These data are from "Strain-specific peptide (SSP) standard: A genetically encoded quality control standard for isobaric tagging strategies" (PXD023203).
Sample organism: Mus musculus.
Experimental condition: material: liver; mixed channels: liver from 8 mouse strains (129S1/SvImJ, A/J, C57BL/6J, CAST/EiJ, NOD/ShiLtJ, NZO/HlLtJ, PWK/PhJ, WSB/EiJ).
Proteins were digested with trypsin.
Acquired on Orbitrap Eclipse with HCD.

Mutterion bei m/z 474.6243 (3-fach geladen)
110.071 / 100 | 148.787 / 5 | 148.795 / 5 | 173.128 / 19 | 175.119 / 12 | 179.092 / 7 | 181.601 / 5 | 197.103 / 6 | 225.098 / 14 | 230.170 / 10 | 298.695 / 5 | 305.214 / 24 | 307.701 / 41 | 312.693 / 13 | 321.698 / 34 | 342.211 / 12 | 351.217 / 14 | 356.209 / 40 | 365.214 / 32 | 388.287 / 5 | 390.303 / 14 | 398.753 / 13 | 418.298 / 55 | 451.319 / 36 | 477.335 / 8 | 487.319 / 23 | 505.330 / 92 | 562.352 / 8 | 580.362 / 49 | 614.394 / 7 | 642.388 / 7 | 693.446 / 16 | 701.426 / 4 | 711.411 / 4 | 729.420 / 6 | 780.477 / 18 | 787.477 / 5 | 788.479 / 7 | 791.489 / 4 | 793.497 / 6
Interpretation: (+304.21)-LSHSIEK(+304.21)
Posterior probability: 99%
Monoisotopic mass: 1420.8535 Da; Precursor error: -1.7 ppm; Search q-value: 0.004; Protein: Retinol dehydrogenase 7 (Rdh7, O88451); Location: 218-224; Observed mass: 1420.851 Da; Order not shown by the fragments: none
Assigned peaks:
- 110.071: immonium H
- 505.330: b2
- 418.298: b1
- 580.362: y2
- 356.209: b4-H2O++
- 451.319: y1
- 321.698: b3++
- 365.214: b4++
- 305.214: tag ion
- 487.319: b2-H2O
- 780.477: y4
- 693.446: y3
- 390.303: a1
- 225.098: internal SH
- 312.693: b3-H2O++
- 477.335: a2
- 562.352: y2-H2O
- 642.388: b3
- 614.394: a3
- 729.420: b4
- 197.103: internal SH-CO
- 711.411: b4-H2O
- 701.426: a4